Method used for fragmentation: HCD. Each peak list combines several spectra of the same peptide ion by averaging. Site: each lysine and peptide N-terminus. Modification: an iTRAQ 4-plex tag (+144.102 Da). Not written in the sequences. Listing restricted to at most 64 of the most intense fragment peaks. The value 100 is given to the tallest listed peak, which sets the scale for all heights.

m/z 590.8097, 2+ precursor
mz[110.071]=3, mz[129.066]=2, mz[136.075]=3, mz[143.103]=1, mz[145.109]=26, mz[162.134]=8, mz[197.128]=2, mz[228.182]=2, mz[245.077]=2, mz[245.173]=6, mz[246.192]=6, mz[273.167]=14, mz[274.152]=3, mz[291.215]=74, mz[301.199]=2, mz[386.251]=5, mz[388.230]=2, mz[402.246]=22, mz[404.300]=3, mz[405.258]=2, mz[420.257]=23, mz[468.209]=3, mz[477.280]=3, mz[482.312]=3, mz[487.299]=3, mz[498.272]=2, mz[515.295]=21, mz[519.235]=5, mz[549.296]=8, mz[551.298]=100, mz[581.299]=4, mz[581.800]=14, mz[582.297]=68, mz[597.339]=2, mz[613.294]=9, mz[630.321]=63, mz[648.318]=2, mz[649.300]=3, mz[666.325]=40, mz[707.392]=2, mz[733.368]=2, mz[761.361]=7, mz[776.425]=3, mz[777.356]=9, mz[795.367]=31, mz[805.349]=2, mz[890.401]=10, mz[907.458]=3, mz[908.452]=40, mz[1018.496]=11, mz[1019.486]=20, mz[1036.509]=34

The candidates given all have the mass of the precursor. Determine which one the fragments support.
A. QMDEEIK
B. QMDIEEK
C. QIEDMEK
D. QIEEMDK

Choose C, QIEDMEK. Matching the b and y ions to the spectrum gives 6 for A, 8 for B, 12 for C and 8 for D.

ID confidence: 99%
Matched peaks: [(145.11, "intact tag"), (245.08, "int ED"), (245.17, "a1"), (273.17, "b1"), (291.22, "y1"), (386.25, "b2"), (402.25, "y2-H2O"), (420.26, "y2"), (487.30, "a3"), (498.27, "b3-NH3"), (515.30, "b3"), (551.30, "y3"), (581.80, "p-H2O 2+"), (582.30, "p-NH3 2+"), (613.29, "b4-NH3"), (630.32, "b4"), (648.32, "y4-H2O"), (649.30, "y4-NH3"), (666.33, "y4"), (733.37, "a5"), (761.36, "b5"), (777.36, "y5-H2O"), (795.37, "y5"), (890.40, "b6"), (908.45, "y6")]